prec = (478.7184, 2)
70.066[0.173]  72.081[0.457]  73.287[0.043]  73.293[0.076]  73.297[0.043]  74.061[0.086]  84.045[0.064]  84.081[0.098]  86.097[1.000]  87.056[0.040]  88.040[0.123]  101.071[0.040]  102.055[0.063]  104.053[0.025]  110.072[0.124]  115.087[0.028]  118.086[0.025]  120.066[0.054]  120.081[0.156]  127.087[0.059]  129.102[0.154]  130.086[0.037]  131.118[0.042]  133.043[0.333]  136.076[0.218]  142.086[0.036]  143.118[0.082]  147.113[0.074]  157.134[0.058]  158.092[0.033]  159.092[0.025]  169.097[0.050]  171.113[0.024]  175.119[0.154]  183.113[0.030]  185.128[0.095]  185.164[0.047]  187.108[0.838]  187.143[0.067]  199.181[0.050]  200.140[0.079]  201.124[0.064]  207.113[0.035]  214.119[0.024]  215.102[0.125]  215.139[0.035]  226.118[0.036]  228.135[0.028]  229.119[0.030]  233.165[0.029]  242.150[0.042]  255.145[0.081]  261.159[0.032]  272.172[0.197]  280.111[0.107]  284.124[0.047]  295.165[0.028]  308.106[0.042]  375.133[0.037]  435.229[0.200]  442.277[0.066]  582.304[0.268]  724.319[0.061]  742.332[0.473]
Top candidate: DVC[+57.0215]FYPR - very high
Chemical formula: C43H61N11O12S
Calculated mass: 955.4222 Da
Intensity explained: 52%
Bond coverage: 4 of 6
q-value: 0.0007
Precursor neutral mass: 955.422 Da
Order not shown by the fragments: D1-V2, F4-Y5
Matched peaks:
70.066[0.173] [Imm-P]  72.081[0.457] [Imm-V]  73.287[0.043] [?]  73.293[0.076] [?]  73.297[0.043] [?]  74.061[0.086] [?]  84.045[0.064] [?]  84.081[0.098] [?]  86.097[1.000] [?]  87.056[0.040] [?]  88.040[0.123] [a1]  101.071[0.040] [?]  102.055[0.063] [?]  104.053[0.025] [?]  110.072[0.124] [?]  115.087[0.028] [?]  118.086[0.025] [?]  120.066[0.054] [?]  120.081[0.156] [Imm-F]  127.087[0.059] [?]  129.102[0.154] [?]  130.086[0.037] [?]  131.118[0.042] [?]  133.043[0.333] [Imm-C(cam)]  136.076[0.218] [Imm-Y]  142.086[0.036] [?]  143.118[0.082] [?]  147.113[0.074] [?]  157.134[0.058] [?]  158.092[0.033] [y1-NH3]  159.092[0.025] [?]  169.097[0.050] [?]  171.113[0.024] [?]  175.119[0.154] [y1]  183.113[0.030] [?]  185.128[0.095] [?]  185.164[0.047] [?]  187.108[0.838] [a2]  187.143[0.067] [?]  199.181[0.050] [?]  200.140[0.079] [?]  201.124[0.064] [?]  207.113[0.035] [?]  214.119[0.024] [?]  215.102[0.125] [b2]  215.139[0.035] [?]  226.118[0.036] [?]  228.135[0.028] [?]  229.119[0.030] [?]  233.165[0.029] [?]  242.150[0.042] [?]  255.145[0.081] [y2-NH3]  261.159[0.032] [?]  272.172[0.197] [y2]  280.111[0.107] [internal C[+57.0215]F-CO]  284.124[0.047] [?]  295.165[0.028] [?]  308.106[0.042] [internal C[+57.0215]F]  375.133[0.037] [b3]  435.229[0.200] [?]  442.277[0.066] [?]  582.304[0.268] [y4]  724.319[0.061] [?]  742.332[0.473] [y5]

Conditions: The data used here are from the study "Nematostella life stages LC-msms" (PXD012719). Species of origin: Nematostella vectensis. Proteolysis was carried out with trypsin. The data come from Q Exactive. Processing: isotope clusters collapsed and converted to charge 1; other peaks left as measured.